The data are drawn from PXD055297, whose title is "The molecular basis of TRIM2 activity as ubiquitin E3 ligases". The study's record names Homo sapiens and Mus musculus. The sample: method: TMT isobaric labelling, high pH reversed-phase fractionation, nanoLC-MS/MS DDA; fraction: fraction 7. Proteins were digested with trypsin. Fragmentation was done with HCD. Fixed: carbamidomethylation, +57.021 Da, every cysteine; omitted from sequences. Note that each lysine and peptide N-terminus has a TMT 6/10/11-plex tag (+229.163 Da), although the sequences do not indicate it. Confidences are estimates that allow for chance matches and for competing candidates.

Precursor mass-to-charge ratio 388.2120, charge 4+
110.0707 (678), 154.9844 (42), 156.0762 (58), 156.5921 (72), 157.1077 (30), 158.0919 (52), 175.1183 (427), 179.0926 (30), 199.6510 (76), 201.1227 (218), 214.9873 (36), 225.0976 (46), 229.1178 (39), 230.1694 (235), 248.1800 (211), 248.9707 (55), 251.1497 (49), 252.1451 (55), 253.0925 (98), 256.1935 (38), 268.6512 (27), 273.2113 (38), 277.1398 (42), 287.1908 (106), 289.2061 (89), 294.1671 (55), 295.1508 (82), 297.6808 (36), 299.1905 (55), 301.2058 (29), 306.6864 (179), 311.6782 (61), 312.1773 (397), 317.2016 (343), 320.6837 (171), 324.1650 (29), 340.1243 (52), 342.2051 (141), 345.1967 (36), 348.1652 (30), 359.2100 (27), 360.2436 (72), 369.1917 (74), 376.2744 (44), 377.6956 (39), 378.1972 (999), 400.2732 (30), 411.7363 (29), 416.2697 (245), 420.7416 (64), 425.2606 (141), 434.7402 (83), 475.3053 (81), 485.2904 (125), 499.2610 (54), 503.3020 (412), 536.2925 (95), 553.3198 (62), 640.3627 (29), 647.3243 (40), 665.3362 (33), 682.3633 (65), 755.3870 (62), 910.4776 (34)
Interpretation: SVSHDLEQLHR, probability 99%
PTMs: only the fixed ones
Chemical formula: C63[13C]4H109N20[15N]O21
Calculated mass: 1548.8211 Da
Intensity explained: 78%
Cleavages seen: 10 of 10
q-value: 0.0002
Precursor neutral mass: 1548.819 Da
Fragment annotation: 110.0707 (imm. H); 156.5921 (y2++); 157.1077 (y1-H2O+); 158.0919 (y1-NH3+); 175.1183 (y1+); 201.1227 (internal DL-CO); 225.0976 (internal SH); 229.1178 (internal DL); 230.1694 (intact tag); 251.1497 (internal LH); 253.0925 (internal HD); 268.6512 (y4-NH3++); 289.2061 (a1+); 294.1671 (y2-H2O+); 295.1508 (y2-NH3+); 311.6782 (b4-H2O++); 312.1773 (y2+); 317.2016 (b1+); 320.6837 (b4++); 324.1650 (internal VSH); 340.1243 (internal SHD); 369.1917 (b5-H2O++); 378.1972 (b5++); 416.2697 (b2+); 425.2606 (y3+); 434.7402 (b6++); 475.3053 (a3+); 485.2904 (b3-H2O+); 499.2610 (b7++); 503.3020 (b3+); 536.2925 (y4-NH3+); 553.3198 (y4+); 640.3627 (b4+); 665.3362 (y5-NH3+); 682.3633 (y5+); 755.3870 (b5+); 910.4776 (y7+)